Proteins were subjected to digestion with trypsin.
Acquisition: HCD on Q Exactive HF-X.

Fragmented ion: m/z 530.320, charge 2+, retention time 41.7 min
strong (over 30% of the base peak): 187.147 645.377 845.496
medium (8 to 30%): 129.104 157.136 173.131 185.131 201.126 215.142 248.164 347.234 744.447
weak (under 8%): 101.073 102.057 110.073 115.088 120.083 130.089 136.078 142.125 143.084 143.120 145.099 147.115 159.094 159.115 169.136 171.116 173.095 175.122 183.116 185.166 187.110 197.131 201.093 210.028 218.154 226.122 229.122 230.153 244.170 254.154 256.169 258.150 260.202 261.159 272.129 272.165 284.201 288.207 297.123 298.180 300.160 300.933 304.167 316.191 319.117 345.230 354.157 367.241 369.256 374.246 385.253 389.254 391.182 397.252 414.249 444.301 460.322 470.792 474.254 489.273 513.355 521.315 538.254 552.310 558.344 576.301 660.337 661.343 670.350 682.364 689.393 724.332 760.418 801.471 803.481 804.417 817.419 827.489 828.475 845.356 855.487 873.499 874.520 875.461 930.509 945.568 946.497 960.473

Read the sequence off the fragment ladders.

The precursor's neutral mass is 1058.625 Da, given m/z 530.320 and charge 2+.

Stepping through the y ions from the C-terminus, beginning from water plus a proton (19.018):
y1 175.122: +156.104 = R
y2 288.207: +113.085 = L/I
y3 345.230: +57.023 = G
y4 444.301: +99.071 = V
y5 558.344: +114.043 = N
y6 645.377: +87.033 = S
y7 744.447: +99.070 = V
y8 845.496: +101.049 = T
Last y -> MH+ (whole peptide): 214.14 = perhaps L/I + T (order unknown)

b ladder, starting at 1.007 for a proton, read from the N-terminus:
b2 215.142: +214.135 = perhaps L/I + T (order unknown)
b3 316.191: +101.049 = T

Sequence with mass gaps: [gap 214.135]TVSNVGLR. Mass does not tell L from I, so L stands for either.

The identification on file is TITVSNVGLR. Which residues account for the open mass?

214.135 Da is TI, whose residues add up to 214.132.
Total: 1058.608 Da calculated, 1058.625 Da from the precursor.

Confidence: 99%
Peak identities: [(143.120, "int GL-28"), (159.115, "int VS-28"), (171.116, "int GL"), (173.131, "int TV-28"), (175.122, "y1"), (183.116, "int TV-18"), (187.110, "int VS"), (187.147, "a2"), (197.131, "b2-18"), (201.126, "int TV"), (215.142, "b2"), (288.207, "y2"), (298.180, "b3-18"), (316.191, "b3"), (345.230, "y3"), (397.252, "b4-18"), (414.249, "y8-18(2+)"), (444.301, "y4"), (470.792, "y9-18(2+)"), (521.315, "parent-18(2+)"), (558.344, "y5"), (645.377, "y6"), (744.447, "y7"), (827.489, "y8-18"), (828.475, "y8-17"), (845.496, "y8")]
Looks chimeric with: LAADLSDLNK (2+), giving y1 147.115, b2 185.131, b3 256.169, y2 261.159, y3 374.246, y4 489.273, y6 689.393, y7 804.417, y8 875.461, y9 946.497